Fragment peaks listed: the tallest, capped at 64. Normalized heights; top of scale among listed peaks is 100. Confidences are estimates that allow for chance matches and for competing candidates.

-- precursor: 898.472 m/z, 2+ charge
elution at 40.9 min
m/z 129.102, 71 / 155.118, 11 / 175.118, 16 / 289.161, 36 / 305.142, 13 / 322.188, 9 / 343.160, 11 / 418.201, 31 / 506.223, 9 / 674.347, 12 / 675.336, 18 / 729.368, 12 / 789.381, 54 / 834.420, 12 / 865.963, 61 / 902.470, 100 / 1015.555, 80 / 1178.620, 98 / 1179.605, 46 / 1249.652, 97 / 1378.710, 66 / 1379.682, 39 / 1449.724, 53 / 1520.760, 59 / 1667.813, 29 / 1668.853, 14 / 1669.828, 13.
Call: KFAAEAYILNKEEGGR - 99%
Mods: none | Molecular formula: C80H126N22O25 | Intensity explained: 71% | Backbone bonds with an ion: 12 of 15 | From protein: Elongation factor Tu (tuf, A0A1I7ND00) | Protein positions: 312-327 | Order not shown by the fragments: A4-E5, K11-E12
Explained peaks: 175.118 -> y1 | 289.161 -> y3 | 343.160 -> internal AAEA | 418.201 -> y4 | 675.336 -> y6 | 789.381 -> y7 | 834.420 -> y15^2+ | 902.470 -> y8 | 1015.555 -> y9 | 1178.620 -> y10 | 1249.652 -> y11 | 1378.710 -> b12 | 1449.724 -> y13 | 1520.760 -> y14 | 1667.813 -> y15

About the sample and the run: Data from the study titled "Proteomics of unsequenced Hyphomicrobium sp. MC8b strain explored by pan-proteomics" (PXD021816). This one is from Hyphomicrobium sp. MC8b. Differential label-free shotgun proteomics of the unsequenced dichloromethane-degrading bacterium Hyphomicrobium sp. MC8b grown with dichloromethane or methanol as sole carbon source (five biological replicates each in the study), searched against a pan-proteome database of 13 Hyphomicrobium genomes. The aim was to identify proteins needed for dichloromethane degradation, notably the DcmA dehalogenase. Sample details: strain: MC8b; material: cells; medium: mineral minimal medium; time: exponential phase; genome: PRJEB40967. The digestion used trypsin. Instrument | Q Exactive HF.